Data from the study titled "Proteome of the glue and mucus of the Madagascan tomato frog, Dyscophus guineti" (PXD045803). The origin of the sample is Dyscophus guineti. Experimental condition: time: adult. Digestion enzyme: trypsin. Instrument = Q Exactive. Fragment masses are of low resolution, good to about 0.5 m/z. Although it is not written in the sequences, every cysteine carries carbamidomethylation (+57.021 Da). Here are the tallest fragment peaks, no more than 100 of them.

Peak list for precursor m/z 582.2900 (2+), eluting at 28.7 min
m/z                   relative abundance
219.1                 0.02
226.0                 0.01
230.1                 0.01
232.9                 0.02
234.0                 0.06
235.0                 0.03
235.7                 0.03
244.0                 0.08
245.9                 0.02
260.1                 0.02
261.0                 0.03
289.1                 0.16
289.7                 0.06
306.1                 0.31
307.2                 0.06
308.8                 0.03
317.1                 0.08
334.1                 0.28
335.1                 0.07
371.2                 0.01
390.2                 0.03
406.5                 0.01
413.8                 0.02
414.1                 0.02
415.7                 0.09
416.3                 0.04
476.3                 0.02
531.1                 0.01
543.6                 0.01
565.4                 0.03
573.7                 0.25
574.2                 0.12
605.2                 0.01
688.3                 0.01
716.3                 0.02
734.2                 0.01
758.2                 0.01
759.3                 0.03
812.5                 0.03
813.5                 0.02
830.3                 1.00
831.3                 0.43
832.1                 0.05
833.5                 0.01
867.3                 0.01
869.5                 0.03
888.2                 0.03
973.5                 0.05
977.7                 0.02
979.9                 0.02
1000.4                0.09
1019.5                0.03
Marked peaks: 476.3 [y4], 830.3 [y7 +PQE], 415.7 [y7²⁺], 977.7 [y8 +F], 334.1 [b2 +WF], 812.5 [y7-H2O], 1000.4 [b8-NH3], 306.1 [a2], 574.2 [precursor-NH3²⁺], 813.5 [y7-H2O isotope], 831.3 [y7 isotope]
Best hit: WFPQESELK
P(correct): 99%
Precursor error: -0.4 ppm; Source protein: PRIT domain-containing protein (A0AAU7BBB6); Residues: 1979-1987